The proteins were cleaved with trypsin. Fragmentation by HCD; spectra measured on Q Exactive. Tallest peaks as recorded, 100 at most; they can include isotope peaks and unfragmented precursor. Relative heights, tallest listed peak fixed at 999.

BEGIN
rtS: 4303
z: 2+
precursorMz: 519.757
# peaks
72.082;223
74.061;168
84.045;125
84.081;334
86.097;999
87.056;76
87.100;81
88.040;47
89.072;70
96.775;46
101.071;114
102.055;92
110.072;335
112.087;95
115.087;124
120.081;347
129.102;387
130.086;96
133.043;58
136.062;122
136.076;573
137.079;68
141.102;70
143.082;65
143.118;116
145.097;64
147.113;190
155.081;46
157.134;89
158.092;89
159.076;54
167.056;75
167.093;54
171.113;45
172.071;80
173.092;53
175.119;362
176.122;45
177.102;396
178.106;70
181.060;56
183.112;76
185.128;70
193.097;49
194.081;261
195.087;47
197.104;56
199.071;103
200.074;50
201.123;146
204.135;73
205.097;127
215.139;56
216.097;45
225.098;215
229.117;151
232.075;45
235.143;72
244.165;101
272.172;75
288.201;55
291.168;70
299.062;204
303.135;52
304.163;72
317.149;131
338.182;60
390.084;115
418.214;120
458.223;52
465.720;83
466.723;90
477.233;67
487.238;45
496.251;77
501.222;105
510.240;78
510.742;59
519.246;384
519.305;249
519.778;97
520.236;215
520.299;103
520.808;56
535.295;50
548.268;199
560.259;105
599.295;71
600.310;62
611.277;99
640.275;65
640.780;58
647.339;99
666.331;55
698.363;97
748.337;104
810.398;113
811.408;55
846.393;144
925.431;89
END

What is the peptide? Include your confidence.
1. LDYVAADGSK - 0.99

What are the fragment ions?
ion	m/z
immonium V	72.082
immonium K-17	84.081
immonium L/I	86.097
immonium L/I isotope	87.100
immonium D	88.040
y1-18	129.102
y1-17	130.086
immonium Y	136.076
immonium Y isotope	137.079
y1	147.113
a2	201.123
b2	229.117
y3	291.168
y5	477.233
y6	548.268
y7	647.339
b7	748.337
y8	810.398
y8 isotope	811.408
y9	925.431

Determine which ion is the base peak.
Ion immonium L/I is the peak at m/z 86.097: the immonium ion of leucine or isoleucine.

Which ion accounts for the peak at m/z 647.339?
m/z 647.339: y7, the last 7 residues (VAADGSK), charge 1+.

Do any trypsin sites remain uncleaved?
There are none.